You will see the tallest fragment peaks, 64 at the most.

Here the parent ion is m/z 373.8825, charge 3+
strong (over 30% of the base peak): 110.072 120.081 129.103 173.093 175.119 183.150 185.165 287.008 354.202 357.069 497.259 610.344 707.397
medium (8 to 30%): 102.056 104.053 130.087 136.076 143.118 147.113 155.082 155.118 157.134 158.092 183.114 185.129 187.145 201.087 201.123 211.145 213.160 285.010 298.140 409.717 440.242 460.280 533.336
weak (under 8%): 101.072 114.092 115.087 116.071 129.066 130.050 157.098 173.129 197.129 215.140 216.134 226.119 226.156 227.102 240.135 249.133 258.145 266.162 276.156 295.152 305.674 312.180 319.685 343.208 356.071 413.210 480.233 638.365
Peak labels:
m/z 175.12: y1 +R
m/z 312.18: y2 +H
m/z 440.24: y4 +GA
m/z 497.26: y5 +G
m/z 249.13: y5 2+
m/z 610.34: y6 +L
m/z 305.67: y6 2+
m/z 707.40: y7 +P
m/z 354.20: y7 2+
m/z 213.16: b2 +VI
m/z 158.09: y1-NH3
m/z 295.15: y2-NH3
m/z 480.23: y5-NH3
m/z 409.72: y8-H2O 2+
m/z 185.17: a2
m/z 101.07: int. GA-CO
m/z 129.07: int. GA
m/z 157.13: int. IA-CO
m/z 173.09: int. AE-CO
m/z 183.15: int. PL-CO
m/z 185.13: int. IA
m/z 201.09: int. AE
m/z 211.15: int. PL
m/z 227.10: int. EP
m/z 298.14: int. AEP
m/z 102.06: immonium E
m/z 110.07: immonium H
Candidate peptides:
- VIAEPLGGAHR (99%)
Modified residues: none; Precursor error: +5.4 ppm; Share of listed intensity explained: 59%; Bond coverage: 7 of 10; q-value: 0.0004; Neutral mass: 1118.626 Da; Stretches of unproven order: V1-I2, A3-E4, G8-A9

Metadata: The protein sample was treated with trypsin for digestion. MS instrument: Q Exactive | fragmentation: HCD.